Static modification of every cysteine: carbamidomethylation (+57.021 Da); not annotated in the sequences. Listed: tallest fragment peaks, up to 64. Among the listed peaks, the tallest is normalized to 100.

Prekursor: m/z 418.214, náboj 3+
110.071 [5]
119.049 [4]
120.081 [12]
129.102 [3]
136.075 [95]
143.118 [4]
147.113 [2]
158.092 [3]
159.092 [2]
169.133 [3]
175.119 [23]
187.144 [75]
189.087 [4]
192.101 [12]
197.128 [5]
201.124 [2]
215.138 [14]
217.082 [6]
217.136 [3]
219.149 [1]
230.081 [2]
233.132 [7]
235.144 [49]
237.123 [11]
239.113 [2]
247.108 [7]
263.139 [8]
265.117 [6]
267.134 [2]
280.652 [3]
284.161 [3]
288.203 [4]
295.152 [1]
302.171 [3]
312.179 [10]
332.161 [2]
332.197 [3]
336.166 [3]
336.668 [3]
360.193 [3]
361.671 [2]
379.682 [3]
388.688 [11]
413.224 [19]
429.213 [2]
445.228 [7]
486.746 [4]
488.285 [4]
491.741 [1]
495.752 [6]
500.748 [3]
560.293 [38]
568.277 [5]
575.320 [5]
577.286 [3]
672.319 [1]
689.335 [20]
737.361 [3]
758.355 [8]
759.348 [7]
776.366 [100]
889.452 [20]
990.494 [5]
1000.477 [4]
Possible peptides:
1) VYTLSEFTHR (secure)
Modified residues: none; Chemical formula: C57H85N15O17; Theoretical neutral mass: 1251.6248 Da; Share of listed intensity explained: 88%; From protein: Protein N-terminal glutamine amidohydrolase (NTAQ1, Q96HA8); Residues: 190-199; Organism: Homo sapiens; Order not fixed by the main ion series: none
Peak annotations: 110.071 -> imm. H, 120.081 -> imm. F, 136.075 -> imm. Y, 158.092 -> y1-NH3, 175.119 -> y1, 187.144 -> TL-CO internal, 189.087 -> SE-CO internal, 197.128 -> TL-H2O internal, 201.124 -> LS internal, 215.138 -> TL internal, 217.082 -> SE internal, 235.144 -> a2, 237.123 -> YT-CO internal, 239.113 -> TH internal, 247.108 -> YT-H2O internal, 263.139 -> b2, 265.117 -> YT internal, 280.652 -> y4²⁺, 284.161 -> TLS-H2O internal, 295.152 -> y2-NH3, 302.171 -> TLS internal, 312.179 -> y2, 336.166 -> y5-H2O²⁺, 379.682 -> y6-H2O²⁺, 388.688 -> y6²⁺, 413.224 -> y3, 445.228 -> y7²⁺, 486.746 -> y8-H2O²⁺, 495.752 -> y8²⁺, 560.293 -> y4, 568.277 -> y9-H2O²⁺, 577.286 -> y9²⁺, 689.335 -> y5, 758.355 -> y6-H2O, 759.348 -> y6-NH3, 776.366 -> y6, 889.452 -> y7, 990.494 -> y8

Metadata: This sample is of Homo sapiens origin. Fragmentation was done with HCD.